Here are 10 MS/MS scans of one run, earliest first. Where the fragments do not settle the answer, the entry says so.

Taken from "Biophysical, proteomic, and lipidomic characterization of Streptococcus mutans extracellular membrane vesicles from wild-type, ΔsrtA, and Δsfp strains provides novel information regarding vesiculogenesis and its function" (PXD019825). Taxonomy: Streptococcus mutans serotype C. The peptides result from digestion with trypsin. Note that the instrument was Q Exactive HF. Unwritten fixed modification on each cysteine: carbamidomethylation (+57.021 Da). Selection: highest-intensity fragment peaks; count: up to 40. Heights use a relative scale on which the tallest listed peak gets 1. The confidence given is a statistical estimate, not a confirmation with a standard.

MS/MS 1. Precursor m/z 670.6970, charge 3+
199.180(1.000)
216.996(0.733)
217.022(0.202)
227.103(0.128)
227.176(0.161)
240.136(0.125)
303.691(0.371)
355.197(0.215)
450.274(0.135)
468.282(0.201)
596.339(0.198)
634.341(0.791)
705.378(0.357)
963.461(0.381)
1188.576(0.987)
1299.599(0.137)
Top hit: ILPEKLQPQEEAPTTSTK (prob. 90%)
Precursor mass error: +0.5 ppm
Organism: Streptococcus mutans
Precursor neutral mass: 2009.069 Da
Assignments:
mz,ion
634.341,y6
705.378,y7
963.461,y9
1188.576,y11
227.176,b2
1299.599,y12-17
199.180,a2
227.103,internal PE
355.197,internal PEK
468.282,internal LPEK
596.339,internal PEKLQ

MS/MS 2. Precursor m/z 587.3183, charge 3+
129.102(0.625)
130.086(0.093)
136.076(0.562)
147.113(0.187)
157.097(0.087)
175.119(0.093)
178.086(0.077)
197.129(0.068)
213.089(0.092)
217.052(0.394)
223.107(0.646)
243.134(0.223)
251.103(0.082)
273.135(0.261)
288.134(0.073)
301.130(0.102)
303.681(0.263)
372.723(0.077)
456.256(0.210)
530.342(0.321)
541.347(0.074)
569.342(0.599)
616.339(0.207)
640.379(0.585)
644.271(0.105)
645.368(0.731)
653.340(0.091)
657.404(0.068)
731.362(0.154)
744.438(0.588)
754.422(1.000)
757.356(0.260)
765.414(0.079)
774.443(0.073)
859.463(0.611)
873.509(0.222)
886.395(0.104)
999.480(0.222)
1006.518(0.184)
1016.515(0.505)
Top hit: VREALANFDVDNLRK (prob. 99%)
Precursor mass error: -2.6 ppm
Organism: Streptococcus mutans
Precursor neutral mass: 1758.933 Da
Assignments:
mz,ion
147.113,y1
530.342,y4
645.368,y5
744.438,y6
372.723,y6^2
859.463,y7
456.256,b4
569.342,b5
640.379,b6
754.422,b7
1016.515,b9
129.102,y1-18
130.086,y1-17
999.480,b9-17
541.347,a5

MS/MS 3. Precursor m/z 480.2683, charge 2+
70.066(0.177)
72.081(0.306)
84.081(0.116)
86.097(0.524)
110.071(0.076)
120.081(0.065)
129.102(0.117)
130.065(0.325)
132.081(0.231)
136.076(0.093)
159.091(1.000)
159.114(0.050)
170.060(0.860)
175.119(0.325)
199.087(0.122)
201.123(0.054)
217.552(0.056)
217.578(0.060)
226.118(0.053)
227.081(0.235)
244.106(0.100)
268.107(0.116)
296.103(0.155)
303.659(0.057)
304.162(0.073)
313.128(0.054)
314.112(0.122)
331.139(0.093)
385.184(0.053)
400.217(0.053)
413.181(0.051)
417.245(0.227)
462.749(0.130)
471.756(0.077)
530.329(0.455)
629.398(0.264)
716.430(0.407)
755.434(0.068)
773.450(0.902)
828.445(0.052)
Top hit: WGSVLLER (prob. 99%)
Precursor mass error: -1.6 ppm
Precursor neutral mass: 958.522 Da
Assignments:
mz,ion
175.119,y1
304.162,y2
417.245,y3
530.329,y4
629.398,y5
716.430,y6
773.450,y7
244.106,b2
331.139,b3
400.217,y3-17
755.434,y7-18
313.128,b3-18
471.756,precursor-17^2
72.081,immonium V
86.097,immonium L/I
159.091,immonium W

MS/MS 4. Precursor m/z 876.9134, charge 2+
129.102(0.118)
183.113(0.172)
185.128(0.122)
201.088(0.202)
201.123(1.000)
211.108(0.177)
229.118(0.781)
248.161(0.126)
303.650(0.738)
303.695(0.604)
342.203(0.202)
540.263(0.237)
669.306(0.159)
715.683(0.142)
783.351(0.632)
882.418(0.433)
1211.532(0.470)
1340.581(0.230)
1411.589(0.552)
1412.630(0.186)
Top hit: EVIAEDDVVNEYETK (prob. 99%)
Precursor mass error: +1.2 ppm
Organism: Streptococcus mutans
Precursor neutral mass: 1751.812 Da
Assignments:
mz,ion
248.161,y2
540.263,y4
669.306,y5
783.351,y6
882.418,y7
1211.532,y10
1340.581,y11
229.118,b2
342.203,b3
129.102,y1-18
211.108,b2-18
201.123,a2
185.128,internal IA
201.088,internal AE

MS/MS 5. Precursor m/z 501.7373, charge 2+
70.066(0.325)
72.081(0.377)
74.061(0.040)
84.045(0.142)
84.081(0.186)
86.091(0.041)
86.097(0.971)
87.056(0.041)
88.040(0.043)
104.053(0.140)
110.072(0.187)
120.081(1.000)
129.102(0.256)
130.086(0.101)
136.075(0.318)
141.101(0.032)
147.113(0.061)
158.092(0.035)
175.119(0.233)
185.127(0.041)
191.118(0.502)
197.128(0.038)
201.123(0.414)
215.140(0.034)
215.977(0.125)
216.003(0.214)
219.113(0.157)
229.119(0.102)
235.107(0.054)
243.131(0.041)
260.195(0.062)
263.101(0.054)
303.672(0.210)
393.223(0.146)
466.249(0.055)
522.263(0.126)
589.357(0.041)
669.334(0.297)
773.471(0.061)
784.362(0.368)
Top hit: AFDFEAFR (prob. 99%)
Precursor mass error: -0.6 ppm
Organism: Streptococcus mutans
Precursor neutral mass: 1001.460 Da
Assignments:
mz,ion
175.119,y1
393.223,y3
522.263,y4
669.334,y5
784.362,y6
219.113,b2
158.092,y1-17
191.118,a2
84.045,immonium E-18
88.040,immonium D
120.081,immonium F

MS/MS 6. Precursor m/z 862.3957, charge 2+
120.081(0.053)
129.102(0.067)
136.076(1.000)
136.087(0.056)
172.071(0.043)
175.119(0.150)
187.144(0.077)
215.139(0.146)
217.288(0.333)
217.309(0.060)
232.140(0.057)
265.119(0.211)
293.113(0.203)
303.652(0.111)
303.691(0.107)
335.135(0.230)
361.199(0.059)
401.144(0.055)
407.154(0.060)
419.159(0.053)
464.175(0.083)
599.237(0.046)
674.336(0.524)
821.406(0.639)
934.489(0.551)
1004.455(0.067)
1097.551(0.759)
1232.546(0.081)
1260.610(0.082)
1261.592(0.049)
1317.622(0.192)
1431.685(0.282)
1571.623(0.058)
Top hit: YENGYYLFGQQWR (prob. 99%)
Precursor mass error: -1.3 ppm
Organism: Streptococcus mutans
Precursor neutral mass: 1722.777 Da
Assignments:
mz,ion
175.119,y1
361.199,y2
674.336,y5
821.406,y6
934.489,y7
1097.551,y8
1260.610,y9
1317.622,y10
1431.685,y11
293.113,b2
407.154,b3
464.175,b4
265.119,a2
172.071,internal NG
335.135,internal NGY
120.081,immonium F
136.076,immonium Y

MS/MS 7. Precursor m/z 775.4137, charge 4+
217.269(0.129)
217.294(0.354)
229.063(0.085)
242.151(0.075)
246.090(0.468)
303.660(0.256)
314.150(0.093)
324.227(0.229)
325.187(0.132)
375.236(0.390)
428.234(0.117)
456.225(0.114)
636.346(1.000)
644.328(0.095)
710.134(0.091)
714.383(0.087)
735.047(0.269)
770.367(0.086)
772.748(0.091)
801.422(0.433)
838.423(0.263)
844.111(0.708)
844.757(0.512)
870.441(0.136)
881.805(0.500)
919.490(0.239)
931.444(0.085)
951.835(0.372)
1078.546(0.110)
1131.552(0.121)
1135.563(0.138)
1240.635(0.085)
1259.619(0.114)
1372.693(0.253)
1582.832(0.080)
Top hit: MNPLIQSLTESQLRTDIPNFRPGDTVR (prob. 90%)
Precursor mass error: +9.0 ppm
Organism: Streptococcus mutans
Precursor neutral mass: 3097.626 Da
Assignments:
mz,ion
375.236,y3
644.328,y6
636.346,y11^2
801.422,y21^3
844.111,y22^3
881.805,y23^3
919.490,y24^3
951.835,y25^3
246.090,b2
456.225,b4
870.441,b23^3
229.063,b2-17
428.234,a4
242.151,internal IQ
324.227,internal PLI
325.187,internal NPL

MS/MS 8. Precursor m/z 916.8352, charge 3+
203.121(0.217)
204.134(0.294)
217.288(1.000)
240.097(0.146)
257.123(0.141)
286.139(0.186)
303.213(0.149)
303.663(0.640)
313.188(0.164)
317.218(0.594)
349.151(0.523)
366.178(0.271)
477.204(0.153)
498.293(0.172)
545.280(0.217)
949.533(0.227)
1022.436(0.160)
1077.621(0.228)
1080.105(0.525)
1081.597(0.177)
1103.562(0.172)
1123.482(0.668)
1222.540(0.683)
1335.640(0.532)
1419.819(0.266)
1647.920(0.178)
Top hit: YGQQLALDNVNLTIQKGEIYGLIGK (prob. 90%)
Precursor mass error: -0.7 ppm
Precursor neutral mass: 2747.484 Da
Assignments:
mz,ion
204.134,y2
317.218,y3
949.533,y9
1077.621,y10
1419.819,y13
1080.105,y20^2
349.151,b3
477.204,b4
313.188,internal QLA

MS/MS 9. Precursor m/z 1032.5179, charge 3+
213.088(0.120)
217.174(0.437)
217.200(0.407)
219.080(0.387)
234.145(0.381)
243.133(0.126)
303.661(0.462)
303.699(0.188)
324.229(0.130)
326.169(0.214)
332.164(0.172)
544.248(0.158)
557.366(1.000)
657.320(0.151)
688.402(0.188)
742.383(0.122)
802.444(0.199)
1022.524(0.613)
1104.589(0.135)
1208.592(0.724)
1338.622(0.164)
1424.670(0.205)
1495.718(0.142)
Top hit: SMIETLTDTPVELGIASEWGYNMPLLSK (prob. 90%)
Precursor mass error: +2.5 ppm
Organism: Streptococcus mutans
Precursor neutral mass: 3094.532 Da
Assignments:
mz,ion
234.145,y2
557.366,y5
688.402,y6
802.444,y7
1022.524,y9
1208.592,y10
1424.670,y12
1495.718,y13
219.080,b2
332.164,b3
544.248,b5-18
657.320,b6-18
243.133,internal IE
324.229,internal PLL
326.169,internal PVE

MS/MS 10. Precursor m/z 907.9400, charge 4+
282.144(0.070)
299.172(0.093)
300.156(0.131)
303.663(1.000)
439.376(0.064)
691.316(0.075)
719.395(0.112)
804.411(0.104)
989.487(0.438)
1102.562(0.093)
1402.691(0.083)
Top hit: EAVVDPDDRETLQDMTVQAINDALGQIEDATQK (prob. 60%); alternatively none of these (prob. 40%)
Precursor neutral mass: 3627.731 Da
Assignments:
mz,ion
691.316,y6
804.411,y7
989.487,y9
1102.562,y10
1402.691,y13
300.156,b3
282.144,b3-18
299.172,internal VQA